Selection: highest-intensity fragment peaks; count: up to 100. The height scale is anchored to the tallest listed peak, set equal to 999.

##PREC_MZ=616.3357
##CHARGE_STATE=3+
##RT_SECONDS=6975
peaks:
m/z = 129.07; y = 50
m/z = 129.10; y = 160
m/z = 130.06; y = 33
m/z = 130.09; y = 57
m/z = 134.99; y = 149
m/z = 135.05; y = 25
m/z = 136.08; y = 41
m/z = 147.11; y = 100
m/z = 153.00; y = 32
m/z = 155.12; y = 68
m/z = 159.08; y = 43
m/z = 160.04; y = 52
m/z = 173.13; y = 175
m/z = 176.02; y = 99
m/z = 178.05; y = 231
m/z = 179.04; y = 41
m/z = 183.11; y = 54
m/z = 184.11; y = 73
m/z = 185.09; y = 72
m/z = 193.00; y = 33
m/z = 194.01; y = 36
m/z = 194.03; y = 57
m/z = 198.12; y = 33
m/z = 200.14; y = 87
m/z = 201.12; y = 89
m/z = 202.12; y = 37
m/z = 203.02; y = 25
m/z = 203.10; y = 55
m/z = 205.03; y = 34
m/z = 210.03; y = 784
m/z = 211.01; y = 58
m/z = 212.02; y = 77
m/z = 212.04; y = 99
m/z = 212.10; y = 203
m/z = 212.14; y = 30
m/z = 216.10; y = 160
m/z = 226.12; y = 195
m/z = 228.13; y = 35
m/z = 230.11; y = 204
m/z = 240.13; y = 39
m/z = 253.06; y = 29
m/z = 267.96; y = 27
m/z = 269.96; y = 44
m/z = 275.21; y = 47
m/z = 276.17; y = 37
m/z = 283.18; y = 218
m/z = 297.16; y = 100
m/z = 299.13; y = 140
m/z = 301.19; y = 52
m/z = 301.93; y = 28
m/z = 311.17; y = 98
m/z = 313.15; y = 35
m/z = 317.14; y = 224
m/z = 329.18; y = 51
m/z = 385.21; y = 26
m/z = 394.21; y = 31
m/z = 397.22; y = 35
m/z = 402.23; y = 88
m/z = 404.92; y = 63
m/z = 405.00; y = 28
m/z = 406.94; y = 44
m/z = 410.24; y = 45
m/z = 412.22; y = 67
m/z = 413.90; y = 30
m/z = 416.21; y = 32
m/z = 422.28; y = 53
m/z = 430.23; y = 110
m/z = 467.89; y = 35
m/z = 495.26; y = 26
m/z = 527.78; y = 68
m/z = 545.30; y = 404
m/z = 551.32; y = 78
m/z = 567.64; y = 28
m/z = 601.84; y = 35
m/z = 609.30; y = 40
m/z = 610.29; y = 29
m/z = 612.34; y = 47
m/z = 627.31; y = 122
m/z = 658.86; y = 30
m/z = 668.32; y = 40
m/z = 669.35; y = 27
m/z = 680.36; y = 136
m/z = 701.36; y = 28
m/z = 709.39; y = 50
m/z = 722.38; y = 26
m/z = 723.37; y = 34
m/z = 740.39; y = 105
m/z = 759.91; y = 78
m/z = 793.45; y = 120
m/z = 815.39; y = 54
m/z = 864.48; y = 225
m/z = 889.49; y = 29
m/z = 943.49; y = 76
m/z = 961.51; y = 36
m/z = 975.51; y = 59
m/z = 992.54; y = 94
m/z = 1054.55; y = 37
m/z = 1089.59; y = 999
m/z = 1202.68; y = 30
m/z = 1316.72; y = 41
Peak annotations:
y1+ +K 147.11
y2+ +K 275.21
y3+ +F 422.28
y4+ +E 551.32
y5+ +E 680.36
y6+ +I 793.45
y6++ 397.22
y7+ +A 864.48
y8+ +Q 992.54
y9+ +P 1089.59
y9++ 545.30
y10+ +I 1202.68
y10++ 601.84
y11+ +N 1316.72
y11++ 658.86
y12++ +T 709.39
y13++ +T 759.91
b2+ +AG 129.07
b3+ +T 230.11
b4+ +V 329.18
b5+ +T 430.23
b11+ 1054.55
y1-H2O+ 129.10
y1-NH3+ 130.09
y8-NH3+ 975.51
b3-H2O+ 212.10
b4-H2O+ 311.17
b5-H2O+ 412.22
b7-H2O+ 627.31
b8-H2O+ 740.39
a3+ 202.12
a4+ 301.19
a5+ 402.23
internal-GT 159.08
internal-TV-CO 173.13
internal-TV-H2O 183.11
internal-TT-H2O 185.09
internal-PQ-CO 198.12
internal-NI-CO 200.14
internal-TV 201.12
internal-TT 203.10
internal-TN 216.10
internal-PQ 226.12
internal-NI 228.13
internal-FK 276.17
internal-PQA 297.16
internal-TTN-H2O 299.13
internal-TTN 317.14
internal-IPQA 410.24
internal-VTTN 416.21
internal-PQAIEE 668.32
Possible peptides:
  AGTVTTNIPQAIEEFKK	0.99
Elemental formula: C82H135N21O27
Mass error: +0.9 ppm
Cleavages seen: 15 of 16
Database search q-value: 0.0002
Measured neutral mass: 1845.985 Da

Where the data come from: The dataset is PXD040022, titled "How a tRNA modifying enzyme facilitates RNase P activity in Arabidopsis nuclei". The sample material stems from Nicotiana benthamiana. The sample: material: leaves; extract: immunoprecipitation. Cleavage enzyme: trypsin. Source instrument: Q Exactive.